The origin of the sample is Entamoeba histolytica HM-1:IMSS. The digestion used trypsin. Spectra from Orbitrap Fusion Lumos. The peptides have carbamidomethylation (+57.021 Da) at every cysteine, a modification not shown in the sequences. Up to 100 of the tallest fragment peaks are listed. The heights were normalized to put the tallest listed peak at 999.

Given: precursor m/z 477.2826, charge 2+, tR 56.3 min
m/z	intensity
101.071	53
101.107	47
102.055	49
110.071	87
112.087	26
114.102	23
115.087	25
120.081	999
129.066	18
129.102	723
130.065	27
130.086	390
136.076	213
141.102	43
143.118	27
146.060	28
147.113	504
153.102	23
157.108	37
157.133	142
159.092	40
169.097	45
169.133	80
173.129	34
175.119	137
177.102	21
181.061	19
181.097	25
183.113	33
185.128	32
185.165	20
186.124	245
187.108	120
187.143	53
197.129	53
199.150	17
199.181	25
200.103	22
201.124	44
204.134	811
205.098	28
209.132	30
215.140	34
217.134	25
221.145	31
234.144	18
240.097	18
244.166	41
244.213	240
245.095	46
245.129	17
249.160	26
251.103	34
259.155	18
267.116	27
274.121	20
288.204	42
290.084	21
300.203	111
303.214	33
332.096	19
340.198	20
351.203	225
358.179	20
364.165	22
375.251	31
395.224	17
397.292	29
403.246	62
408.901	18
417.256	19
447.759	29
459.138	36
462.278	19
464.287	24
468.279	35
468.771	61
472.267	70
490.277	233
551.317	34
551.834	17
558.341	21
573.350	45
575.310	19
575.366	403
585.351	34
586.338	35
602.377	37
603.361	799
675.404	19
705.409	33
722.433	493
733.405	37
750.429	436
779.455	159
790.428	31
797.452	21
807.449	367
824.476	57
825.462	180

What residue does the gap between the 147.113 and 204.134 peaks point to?
The gap comes to 57.021. The residue that fits is glycine (G), residue mass 57.021.

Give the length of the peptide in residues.
Its length is 8 residues.

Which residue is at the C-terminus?
Residue: lysine (K).

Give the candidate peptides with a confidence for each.
RFVSLFGK
Match probability: 0.99

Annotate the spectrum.
| m/z | ion |
|---|---|
| 101.11 | immonium K |
| 112.09 | immonium R-NH3 |
| 120.08 | immonium F |
| 129.10 | y_1-H2O |
| 130.09 | y_1-NH3 |
| 147.11 | y_1 |
| 173.13 | int SL-CO |
| 177.10 | int FG-CO |
| 183.11 | int SL-H2O |
| 186.12 | y_2-H2O |
| 187.11 | y_2-NH3 |
| 201.12 | int SL |
| 204.13 | y_2 |
| 205.10 | int FG |
| 351.20 | y_3 |
| 375.25 | a_3 |
| 395.22 | b_7-H2O^2+ |
| 403.25 | b_3 |
| 464.29 | y_4 |
| 468.28 | p-H2O^2+ |
| 468.77 | p-NH3^2+ |
| 472.27 | b_4-H2O |
| 490.28 | b_4 |
| 551.32 | y_5 |
| 575.37 | a_5 |
| 585.35 | b_5-H2O |
| 586.34 | b_5-NH3 |
| 603.36 | b_5 |
| 722.43 | a_6 |
| 733.41 | b_6-NH3 |
| 750.43 | b_6 |
| 779.46 | a_7 |
| 790.43 | b_7-NH3 |
| 797.45 | y_7 |
| 807.45 | b_7 |

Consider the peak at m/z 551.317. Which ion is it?
At m/z 551.317: y_5, corresponding to the last 5 residues (SLFGK), charge 1+.

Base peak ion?
The ion observed at m/z 120.081 is immonium F. It represents the immonium ion of phenylalanine.

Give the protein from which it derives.
Pyruvate, phosphate dikinase (PPDK, P37213), residues 134 to 141 (not unique: other genes encoding it, 1).